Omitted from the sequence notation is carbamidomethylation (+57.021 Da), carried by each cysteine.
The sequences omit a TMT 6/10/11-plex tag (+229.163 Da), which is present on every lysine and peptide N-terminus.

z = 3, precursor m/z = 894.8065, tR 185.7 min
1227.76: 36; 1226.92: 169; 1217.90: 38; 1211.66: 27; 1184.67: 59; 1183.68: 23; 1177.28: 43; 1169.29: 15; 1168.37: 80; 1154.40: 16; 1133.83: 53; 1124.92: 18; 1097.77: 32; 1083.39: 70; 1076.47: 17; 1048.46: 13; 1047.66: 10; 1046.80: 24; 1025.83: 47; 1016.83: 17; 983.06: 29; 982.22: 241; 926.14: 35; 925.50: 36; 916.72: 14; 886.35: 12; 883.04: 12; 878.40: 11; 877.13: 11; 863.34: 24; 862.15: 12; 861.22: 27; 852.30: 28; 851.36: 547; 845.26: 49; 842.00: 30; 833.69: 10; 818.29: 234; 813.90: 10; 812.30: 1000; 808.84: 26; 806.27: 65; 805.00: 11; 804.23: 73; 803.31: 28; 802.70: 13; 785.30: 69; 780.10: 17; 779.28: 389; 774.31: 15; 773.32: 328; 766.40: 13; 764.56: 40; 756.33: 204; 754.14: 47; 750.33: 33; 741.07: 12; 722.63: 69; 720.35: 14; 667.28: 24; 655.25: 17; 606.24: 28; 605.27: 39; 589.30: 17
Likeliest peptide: QIHEEEIRELQSQISDTSVVL
Estimated confidence: 99%
Elemental formula: C112[13C]4H193N30[15N]O41
Theoretical neutral mass: 2681.4075 Da
Precursor mass error: -3.7 ppm
Matched intensity: 32%
Bonds covered: 7 of 20
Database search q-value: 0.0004
Measured neutral mass: 2681.398 Da
Specificity: one end was not made by the enzyme
Residues whose order the peaks leave open: Q1-L10, Q11-Q13, S15-T17
Matched peaks: b10(2+) (754.14) | b17(3+) (756.33) | b11(2+) or b19(3+) (818.29) | b20(3+) (851.36) | b13(2+) (925.50) | b14(2+) (982.22) | b18(2+) (1177.28) | b19(2+) (1226.92)

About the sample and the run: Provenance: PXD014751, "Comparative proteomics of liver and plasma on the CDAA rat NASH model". The specimen is from Rattus norvegicus. Conditions of this sample: strain: Han Wistar (RjHan:WI); time: 12 weeks on diet; diet: CDAA and CSAA animals mixed in one TMT plex. The proteins were cleaved with trypsin. Acquired on Orbitrap Fusion Lumos with CID. The fragment scans are low resolution (about ±0.5 m/z).